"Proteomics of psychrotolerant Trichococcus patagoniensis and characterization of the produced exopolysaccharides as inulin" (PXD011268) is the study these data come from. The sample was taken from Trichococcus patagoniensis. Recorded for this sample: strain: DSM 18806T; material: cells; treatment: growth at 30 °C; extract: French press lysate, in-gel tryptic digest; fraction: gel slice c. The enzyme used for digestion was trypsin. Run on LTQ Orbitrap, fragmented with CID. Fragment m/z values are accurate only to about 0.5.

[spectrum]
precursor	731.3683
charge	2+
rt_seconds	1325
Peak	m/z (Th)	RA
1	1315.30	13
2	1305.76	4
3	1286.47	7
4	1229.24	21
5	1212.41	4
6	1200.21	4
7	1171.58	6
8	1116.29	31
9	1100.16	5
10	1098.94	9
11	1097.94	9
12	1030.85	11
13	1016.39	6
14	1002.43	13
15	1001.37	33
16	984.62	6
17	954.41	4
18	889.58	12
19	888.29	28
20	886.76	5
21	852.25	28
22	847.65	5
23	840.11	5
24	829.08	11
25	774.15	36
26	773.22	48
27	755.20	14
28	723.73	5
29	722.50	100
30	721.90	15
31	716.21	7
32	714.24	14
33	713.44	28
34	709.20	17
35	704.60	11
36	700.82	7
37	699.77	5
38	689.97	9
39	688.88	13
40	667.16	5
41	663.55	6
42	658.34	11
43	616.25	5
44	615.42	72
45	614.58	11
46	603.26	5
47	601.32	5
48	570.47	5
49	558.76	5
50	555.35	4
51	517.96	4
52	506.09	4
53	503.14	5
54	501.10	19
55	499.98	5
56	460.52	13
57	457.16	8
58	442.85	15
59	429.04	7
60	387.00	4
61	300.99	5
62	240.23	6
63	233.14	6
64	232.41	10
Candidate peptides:
1) TMIDLDGTPNKEK	secure
Modifications: none
Formula: C61H104N16O23S
Explained intensity: 55%
Bonds covered: 8 of 12
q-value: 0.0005
Protein: Enolase (eno, A0A2T5IN80)
Precursor neutral mass: 1460.722 Da
Identified fragments:
p-18^2 722.50
y11^2 or y5 615.42
y7 773.22
y9 1001.37
y10 1116.29
y8 888.29
y11 1229.24
y4-17 or y9^2 501.10
b4-18 442.85
y7-18 755.20
y9 M+1 1002.43
b12 1315.30
b6 688.88
b12^2 658.34
b8-18 829.08
y6 716.21
y10^2 558.76
y4-18 499.98
y11-17 1212.41
y4 517.96